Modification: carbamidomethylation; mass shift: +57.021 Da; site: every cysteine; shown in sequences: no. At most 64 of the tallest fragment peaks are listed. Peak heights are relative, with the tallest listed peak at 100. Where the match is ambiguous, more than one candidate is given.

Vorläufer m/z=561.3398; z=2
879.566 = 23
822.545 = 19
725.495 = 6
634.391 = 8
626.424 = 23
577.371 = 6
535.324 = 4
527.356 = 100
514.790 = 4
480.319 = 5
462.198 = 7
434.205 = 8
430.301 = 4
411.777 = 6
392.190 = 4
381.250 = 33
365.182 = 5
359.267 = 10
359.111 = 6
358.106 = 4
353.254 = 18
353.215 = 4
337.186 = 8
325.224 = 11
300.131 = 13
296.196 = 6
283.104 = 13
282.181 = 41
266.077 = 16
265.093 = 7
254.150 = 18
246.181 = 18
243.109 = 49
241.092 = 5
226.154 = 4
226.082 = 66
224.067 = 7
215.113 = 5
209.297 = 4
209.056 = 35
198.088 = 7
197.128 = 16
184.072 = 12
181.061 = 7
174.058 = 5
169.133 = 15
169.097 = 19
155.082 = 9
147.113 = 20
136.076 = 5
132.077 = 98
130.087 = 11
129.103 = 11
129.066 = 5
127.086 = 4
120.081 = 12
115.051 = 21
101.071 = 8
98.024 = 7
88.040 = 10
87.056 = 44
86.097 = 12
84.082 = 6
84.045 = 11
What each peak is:
147.11: y1
246.18: y2
359.27: y3
430.30: y4
527.36: y5
626.42: y6
725.50: y7
822.55: y8
411.78: y8 2+
879.57: y9
243.11: b2
300.13: b3
129.10: y1-H2O
130.09: y1-NH3
226.08: b2-NH3
283.10: b3-NH3
87.06: a1
215.11: a2
127.09: int. GP-CO
155.08: int. GP
169.10: int. PA
169.13: int. PV-CO
197.13: int. PV
254.15: int. GPV
282.18: int. PAL
296.20: int. PVV
381.25: int. VPAL
577.37: int. PVVPAL
84.05: Q-NH3 immonium
84.08: K-NH3 immonium
86.10: L/I immonium
101.07: Q immonium
Assignment: NQGPVVPALVK, 0.99
PTMs: none; Mass error: +4.1 ppm; Share of listed intensity explained: 64%; Backbone bonds with an ion: 9 of 10; Taxon: Felis catus; Precursor neutral mass: 1120.665 Da; Order not shown by the fragments: N1-Q2

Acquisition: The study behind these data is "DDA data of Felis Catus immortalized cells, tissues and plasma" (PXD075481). Organism(s): Felis catus. The protease used was trypsin. MS2 spectra: HCD, acquired on Q Exactive HF.